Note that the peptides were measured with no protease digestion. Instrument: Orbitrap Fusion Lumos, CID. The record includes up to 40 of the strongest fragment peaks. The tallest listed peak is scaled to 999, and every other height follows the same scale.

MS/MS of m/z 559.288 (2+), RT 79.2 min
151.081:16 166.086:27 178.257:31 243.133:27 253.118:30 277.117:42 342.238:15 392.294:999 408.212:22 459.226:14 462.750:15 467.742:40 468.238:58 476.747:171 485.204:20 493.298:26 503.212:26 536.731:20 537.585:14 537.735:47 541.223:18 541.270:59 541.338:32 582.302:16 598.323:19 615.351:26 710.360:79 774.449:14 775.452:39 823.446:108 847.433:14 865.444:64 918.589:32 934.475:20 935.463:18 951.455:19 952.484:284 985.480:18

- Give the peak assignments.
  {"b8": 952.484, "b8²⁺": 476.747, "b7": 823.446, "b6": 710.360, "b8-NH3²⁺": 468.238, "y2-H2O": 277.117, "b8-H2O²⁺": 467.742, "y1": 166.086, "y3": 408.212, "b8-H2O": 934.475, "b8-NH3": 935.463, "b5": 582.302}

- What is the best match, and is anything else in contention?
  {"SPFHLQLEF": "99%"}